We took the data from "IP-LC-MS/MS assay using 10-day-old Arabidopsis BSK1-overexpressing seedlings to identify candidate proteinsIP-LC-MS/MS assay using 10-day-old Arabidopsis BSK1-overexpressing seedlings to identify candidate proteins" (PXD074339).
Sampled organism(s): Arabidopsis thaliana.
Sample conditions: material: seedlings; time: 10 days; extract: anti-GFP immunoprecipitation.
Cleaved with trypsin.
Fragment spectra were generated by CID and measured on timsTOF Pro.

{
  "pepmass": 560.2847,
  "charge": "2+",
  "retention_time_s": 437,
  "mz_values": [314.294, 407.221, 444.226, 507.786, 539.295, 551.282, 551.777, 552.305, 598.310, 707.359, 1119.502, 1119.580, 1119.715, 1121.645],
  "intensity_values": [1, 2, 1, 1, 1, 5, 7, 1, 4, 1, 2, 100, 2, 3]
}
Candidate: RGAQANPYSR [60%] / other [40%]
Neutral mass: 1118.555 Da
Ions assigned:
  551.282 parent-H2O^2+
  551.777 parent-NH3^2+
  598.310 b6
  707.359 y6